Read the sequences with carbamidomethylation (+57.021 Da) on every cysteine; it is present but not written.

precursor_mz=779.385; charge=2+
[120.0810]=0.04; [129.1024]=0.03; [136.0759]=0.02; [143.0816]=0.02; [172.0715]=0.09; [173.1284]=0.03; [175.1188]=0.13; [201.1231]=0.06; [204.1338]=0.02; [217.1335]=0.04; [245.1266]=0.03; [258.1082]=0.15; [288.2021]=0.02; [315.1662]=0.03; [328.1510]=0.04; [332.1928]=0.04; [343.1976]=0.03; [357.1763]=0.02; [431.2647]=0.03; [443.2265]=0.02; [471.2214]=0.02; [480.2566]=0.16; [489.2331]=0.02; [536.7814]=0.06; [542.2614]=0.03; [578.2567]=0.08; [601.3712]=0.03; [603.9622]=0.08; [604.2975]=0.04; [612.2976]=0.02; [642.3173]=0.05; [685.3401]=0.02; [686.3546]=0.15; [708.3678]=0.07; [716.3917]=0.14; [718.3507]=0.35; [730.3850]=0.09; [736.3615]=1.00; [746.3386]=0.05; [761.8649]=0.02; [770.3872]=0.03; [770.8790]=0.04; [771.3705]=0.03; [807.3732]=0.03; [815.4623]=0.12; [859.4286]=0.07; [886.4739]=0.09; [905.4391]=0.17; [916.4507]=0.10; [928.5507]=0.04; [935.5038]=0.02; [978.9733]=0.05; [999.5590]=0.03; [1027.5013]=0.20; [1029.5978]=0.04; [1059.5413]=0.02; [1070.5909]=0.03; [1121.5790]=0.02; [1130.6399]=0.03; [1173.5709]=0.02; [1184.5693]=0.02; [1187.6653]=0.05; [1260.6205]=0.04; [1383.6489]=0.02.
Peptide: GEAVERPPVWMMR (99%)
Modified residues: none
Elemental formula: C68H108N20O18S2
Intensity explained: 18%
Bond coverage: 8 of 12
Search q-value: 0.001
Measured neutral mass: 1556.755 Da
Order taken from the database: G1-E2, P7-V9
Fragment annotation: y1 = 175.1188 | b3 = 258.1082 | b4 = 357.1763 | y8²⁺ = 536.7814 | b6 = 642.3173 | y11²⁺ = 686.3546 | p-H2O²⁺ = 770.3872 | p-NH3²⁺ = 770.8790 | y7 = 916.4507 | b9 = 935.5038 | b10 = 1121.5790 | y9-NH3 = 1184.5693 | b12 = 1383.6489

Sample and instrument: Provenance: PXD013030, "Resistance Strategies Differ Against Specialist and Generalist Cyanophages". The digest was prepared with trypsin. Fragmentation by HCD; spectra measured on Q Exactive.